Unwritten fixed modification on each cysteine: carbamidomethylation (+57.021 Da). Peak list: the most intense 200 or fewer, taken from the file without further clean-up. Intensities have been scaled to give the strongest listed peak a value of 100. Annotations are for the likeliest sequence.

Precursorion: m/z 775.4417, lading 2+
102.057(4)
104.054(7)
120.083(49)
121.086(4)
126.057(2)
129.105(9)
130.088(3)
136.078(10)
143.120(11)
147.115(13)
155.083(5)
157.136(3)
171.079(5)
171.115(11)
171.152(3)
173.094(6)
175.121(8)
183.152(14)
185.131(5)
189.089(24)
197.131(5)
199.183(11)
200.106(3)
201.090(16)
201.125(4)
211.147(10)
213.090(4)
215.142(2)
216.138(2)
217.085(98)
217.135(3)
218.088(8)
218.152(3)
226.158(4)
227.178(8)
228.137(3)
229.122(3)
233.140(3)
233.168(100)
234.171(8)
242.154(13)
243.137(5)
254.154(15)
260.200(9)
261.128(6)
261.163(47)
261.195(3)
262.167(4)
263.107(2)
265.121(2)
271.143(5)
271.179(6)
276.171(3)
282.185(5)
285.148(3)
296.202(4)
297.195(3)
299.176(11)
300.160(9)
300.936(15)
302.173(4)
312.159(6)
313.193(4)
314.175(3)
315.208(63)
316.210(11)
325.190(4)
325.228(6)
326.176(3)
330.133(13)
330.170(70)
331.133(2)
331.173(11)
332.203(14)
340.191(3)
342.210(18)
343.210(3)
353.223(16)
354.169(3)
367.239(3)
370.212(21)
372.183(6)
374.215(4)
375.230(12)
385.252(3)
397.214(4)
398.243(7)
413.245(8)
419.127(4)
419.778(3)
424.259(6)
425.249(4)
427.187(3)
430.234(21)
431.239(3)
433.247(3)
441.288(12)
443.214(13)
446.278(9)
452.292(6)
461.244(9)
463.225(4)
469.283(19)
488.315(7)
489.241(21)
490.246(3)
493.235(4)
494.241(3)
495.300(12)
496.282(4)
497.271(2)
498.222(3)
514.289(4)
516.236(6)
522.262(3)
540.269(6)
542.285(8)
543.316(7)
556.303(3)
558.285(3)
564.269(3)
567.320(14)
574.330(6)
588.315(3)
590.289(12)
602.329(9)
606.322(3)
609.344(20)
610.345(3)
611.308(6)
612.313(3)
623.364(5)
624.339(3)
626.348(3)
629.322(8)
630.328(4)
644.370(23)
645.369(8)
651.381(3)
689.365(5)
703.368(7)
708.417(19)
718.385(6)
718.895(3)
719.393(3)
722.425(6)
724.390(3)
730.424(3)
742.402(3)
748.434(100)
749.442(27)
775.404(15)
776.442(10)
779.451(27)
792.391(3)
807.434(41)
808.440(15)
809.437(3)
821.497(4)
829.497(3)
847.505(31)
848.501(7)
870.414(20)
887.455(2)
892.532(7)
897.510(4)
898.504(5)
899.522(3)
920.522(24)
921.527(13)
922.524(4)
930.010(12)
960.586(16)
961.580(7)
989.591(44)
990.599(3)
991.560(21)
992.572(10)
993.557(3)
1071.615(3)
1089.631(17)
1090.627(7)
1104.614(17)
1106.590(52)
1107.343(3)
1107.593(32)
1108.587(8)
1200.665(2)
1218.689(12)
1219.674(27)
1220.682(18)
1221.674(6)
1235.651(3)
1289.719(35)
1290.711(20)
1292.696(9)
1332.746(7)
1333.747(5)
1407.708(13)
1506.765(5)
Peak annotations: 233.17 [a2], 748.43 [y6], 120.08 [imm(F)], 261.16 [b2], 1289.72 [y11], 847.51 [y7], 749.44 [y6+i], 489.24 [int. PYLD], 342.21 [int. ELV], 1089.63 [y9], 960.59 [y8], 332.20 [b3], 147.12 [y1], 330.13 [int. AEE], 1218.69 [y10], 375.23 [y3], 590.29 [b5], 136.08 [imm(Y)], 129.11 [y1-H2O], 260.20 [y2], 461.24 [b4], 602.33 [int. PYLDL], 234.17 [a2+i], 1090.63 [y9+i], 703.37 [b6], 488.32 [y4], 424.26 [y7^2], 372.18 [int. EEL], 262.17 [b2+i], 121.09 [imm(F)+i], 374.22 [int. PYL], 102.06 [imm(E)], 730.42 [y6-H2O], 130.09 [y1-NH3], 651.38 [y5], 490.25 [int. PYLD+i], 433.25 [a4], 1071.62 [y9-H2O], 354.17 [int. EEL-H2O], 829.50 [y7-H2O], 314.18 [int. IAE], 343.21 [int. ELV+i], 1200.67 [y10-H2O], 331.13 [int. AEE+i]
Sequences that fit:
  FIAEELVPYLDLK [99%]
Mods: none | Elemental formula: C75H116N14O21 | Error: +16.1 ppm | Measured neutral mass: 1548.869 Da
Further peaks fit a co-eluting peptide: AVAAGVPGVVVDGMDPLAVYAVTR [z=3] - 171.12 [b2], 175.12 [y1], 242.15 [b3], 276.17 [y2], 313.19 [b4], 370.21 [b5], 446.28 [y4], 469.28 [b6], 609.34 [y5], 623.36 [b8], 708.42 [y6], 722.43 [b9], 779.45 [y7], 821.50 [b10], 892.53 [y8], 989.59 [y9], 1104.61 [y10], 1407.71 [y13]

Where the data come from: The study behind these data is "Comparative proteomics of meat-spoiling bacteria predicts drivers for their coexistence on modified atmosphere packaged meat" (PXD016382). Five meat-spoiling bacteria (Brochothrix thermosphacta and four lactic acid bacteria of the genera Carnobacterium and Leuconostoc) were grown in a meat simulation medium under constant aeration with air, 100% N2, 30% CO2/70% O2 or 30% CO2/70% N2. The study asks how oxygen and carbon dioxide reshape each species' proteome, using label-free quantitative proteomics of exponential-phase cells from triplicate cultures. Conditions of this sample: material: bacterial cells; medium: meat simulation medium; time: exponential growth phase. Proteolysis: trypsin. These are HCD spectra acquired on Q Exactive HF-X.